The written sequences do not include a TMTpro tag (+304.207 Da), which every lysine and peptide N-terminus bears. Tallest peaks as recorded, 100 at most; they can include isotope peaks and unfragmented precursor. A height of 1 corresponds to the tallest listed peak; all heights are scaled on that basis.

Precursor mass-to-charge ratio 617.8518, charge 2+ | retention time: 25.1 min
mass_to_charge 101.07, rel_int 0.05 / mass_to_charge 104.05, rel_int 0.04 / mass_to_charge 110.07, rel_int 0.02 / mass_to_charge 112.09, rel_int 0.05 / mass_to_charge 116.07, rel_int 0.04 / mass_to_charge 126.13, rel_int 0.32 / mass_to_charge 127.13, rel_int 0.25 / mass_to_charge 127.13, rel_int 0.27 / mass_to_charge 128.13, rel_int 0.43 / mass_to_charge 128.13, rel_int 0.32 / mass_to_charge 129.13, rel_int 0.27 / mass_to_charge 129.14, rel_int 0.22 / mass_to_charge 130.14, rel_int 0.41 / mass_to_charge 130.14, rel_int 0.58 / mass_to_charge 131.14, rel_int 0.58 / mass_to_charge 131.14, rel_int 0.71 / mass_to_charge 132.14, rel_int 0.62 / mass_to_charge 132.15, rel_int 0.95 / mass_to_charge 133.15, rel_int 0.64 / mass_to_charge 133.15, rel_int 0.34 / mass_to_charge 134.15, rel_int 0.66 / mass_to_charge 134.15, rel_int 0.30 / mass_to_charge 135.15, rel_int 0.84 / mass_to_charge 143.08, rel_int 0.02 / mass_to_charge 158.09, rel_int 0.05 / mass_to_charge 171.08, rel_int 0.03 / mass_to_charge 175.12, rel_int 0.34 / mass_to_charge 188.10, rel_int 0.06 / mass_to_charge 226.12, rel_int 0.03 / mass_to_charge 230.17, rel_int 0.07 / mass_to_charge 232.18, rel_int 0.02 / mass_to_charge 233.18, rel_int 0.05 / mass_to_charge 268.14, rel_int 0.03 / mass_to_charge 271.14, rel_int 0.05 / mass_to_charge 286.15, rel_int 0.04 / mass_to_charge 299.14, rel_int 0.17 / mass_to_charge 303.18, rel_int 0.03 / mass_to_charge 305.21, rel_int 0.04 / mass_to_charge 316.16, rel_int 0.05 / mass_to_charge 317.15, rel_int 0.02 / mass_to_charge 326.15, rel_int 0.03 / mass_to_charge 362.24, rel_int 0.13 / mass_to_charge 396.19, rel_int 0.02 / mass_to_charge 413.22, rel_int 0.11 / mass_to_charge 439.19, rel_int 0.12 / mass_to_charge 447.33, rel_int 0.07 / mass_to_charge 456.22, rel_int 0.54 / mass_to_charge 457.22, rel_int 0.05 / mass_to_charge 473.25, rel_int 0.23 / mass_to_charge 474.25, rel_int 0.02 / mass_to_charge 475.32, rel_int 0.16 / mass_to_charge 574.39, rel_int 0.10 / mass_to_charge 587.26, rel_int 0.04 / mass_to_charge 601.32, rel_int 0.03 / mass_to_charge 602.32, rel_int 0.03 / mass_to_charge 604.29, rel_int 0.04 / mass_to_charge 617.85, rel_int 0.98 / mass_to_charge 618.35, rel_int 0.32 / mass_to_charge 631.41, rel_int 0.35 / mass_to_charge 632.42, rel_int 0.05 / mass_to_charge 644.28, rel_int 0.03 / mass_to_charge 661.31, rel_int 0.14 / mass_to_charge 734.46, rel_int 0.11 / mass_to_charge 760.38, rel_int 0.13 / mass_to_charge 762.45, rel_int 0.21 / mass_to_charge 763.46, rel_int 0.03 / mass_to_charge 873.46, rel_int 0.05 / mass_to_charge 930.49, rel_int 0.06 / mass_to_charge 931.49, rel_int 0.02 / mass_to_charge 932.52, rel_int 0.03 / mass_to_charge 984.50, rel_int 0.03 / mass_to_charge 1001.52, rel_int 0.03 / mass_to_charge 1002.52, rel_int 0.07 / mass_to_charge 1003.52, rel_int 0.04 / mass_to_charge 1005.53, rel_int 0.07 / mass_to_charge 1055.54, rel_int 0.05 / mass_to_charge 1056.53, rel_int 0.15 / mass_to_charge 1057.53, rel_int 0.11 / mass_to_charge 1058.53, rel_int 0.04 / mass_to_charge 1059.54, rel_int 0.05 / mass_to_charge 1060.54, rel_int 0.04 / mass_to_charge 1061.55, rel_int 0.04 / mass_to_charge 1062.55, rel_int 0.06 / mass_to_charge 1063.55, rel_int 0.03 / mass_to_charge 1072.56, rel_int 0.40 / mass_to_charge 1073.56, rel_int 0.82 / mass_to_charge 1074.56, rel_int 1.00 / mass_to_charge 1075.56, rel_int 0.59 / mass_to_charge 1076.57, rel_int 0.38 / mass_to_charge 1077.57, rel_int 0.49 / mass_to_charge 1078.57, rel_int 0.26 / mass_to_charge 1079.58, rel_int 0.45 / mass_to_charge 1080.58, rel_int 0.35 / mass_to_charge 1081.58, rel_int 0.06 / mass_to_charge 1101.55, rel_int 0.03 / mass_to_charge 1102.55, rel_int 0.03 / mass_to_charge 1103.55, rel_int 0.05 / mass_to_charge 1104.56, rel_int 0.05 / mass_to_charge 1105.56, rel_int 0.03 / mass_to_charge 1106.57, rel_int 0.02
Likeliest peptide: GIVGMP[Oxidation]GQR - very strong
Molecular formula: C46[13C]7H92N14[15N]2O15S | From protein: Collagen alpha-2(V) chain (Col5a2, Q3U962) | Protein's organism: Mus musculus | Residues the ladder does not order: P6-G7
Peak annotations: y1 at 175.12; y2 at 303.18; y4 at 473.25; y5 at 604.29; y6 at 661.31; y7 at 760.38; y8 at 873.46; b1 at 362.24; b2 at 475.32; b3 at 574.39; b4 at 631.41; b5 at 762.45; b7 at 932.52; y1-NH3 at 158.09; y2-NH3 at 286.15; y4-NH3 at 456.22; y5-NH3 at 587.26; y6-NH3 at 644.28; a2 at 447.33; a5 at 734.46; precursor(2+) at 617.85; P[Oxidation]GQ internal at 299.14; Imm-Q at 101.07; Imm-M at 104.05; Imm-R-NH3 at 112.09; intact tag at 305.21; reporter at 126.13; reporter at 127.13; reporter at 127.13; reporter at 128.13; reporter at 128.13; reporter at 129.13; reporter at 129.14; reporter at 130.14; reporter at 130.14; reporter at 131.14; reporter at 131.14; reporter at 132.14; reporter at 132.15; reporter at 133.15; reporter at 133.15; reporter at 134.15; reporter at 134.15; reporter at 135.15; y4-NH3 iso1 at 457.22; y4 iso1 at 474.25; precursor(2+) iso1 at 618.35; b4 iso1 at 632.42; b5 iso1 at 763.46

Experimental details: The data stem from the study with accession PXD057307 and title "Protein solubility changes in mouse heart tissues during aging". The origin of the sample is Mus musculus. Sample details: material: heart tissue; fraction: 40. The digesting enzyme was trypsin. The instrument in this experiment was Q Exactive HF; ions were fragmented by HCD.